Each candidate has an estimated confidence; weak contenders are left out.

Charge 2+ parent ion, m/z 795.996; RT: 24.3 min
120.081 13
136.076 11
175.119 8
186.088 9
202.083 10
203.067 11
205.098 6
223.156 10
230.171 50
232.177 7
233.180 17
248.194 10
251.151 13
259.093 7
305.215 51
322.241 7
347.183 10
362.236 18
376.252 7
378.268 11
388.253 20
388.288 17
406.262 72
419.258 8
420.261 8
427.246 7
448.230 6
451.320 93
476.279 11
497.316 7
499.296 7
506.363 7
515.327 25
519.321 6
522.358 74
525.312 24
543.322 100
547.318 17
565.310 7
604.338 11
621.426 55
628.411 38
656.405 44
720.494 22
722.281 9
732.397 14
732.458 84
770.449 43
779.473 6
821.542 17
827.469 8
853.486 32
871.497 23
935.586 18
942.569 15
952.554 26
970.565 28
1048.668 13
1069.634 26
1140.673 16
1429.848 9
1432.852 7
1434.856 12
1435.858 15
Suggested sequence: (+304.21)-THINTVVAK(+304.21) [0.99]
PTMs: a TMTpro tag on the N-terminus and a TMTpro tag on K9
Explained intensity: 64%
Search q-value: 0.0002
From protein: Reticulon-1 (Rtn1, Q64548)
Measured neutral mass: 1589.977 Da
Residues the ladder does not order: none
Identified fragments:
m/z 223.156: int(HI-28)
m/z 251.151: int(HI)
m/z 305.215: whole tag
m/z 378.268: a1
m/z 406.262: b1
m/z 427.246: b5-18^2
m/z 451.320: y1
m/z 515.327: a2
m/z 522.358: y2
m/z 525.312: b2-18
m/z 543.322: b2
m/z 621.426: y3
m/z 628.411: a3
m/z 656.405: b3
m/z 720.494: y4
m/z 770.449: b4
m/z 821.542: y5
m/z 853.486: b5-18
m/z 871.497: b5
m/z 935.586: y6
m/z 942.569: a6
m/z 952.554: b6-18
m/z 970.565: b6
m/z 1048.668: y7
m/z 1069.634: b7
m/z 1140.673: b8

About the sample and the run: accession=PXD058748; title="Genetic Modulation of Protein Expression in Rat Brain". The biological material was derived from Rattus norvegicus. Experimental condition: material: whole brain. The proteins had been digested by trypsin. Mass spectrometer: Orbitrap Fusion. Fragmentation method: HCD.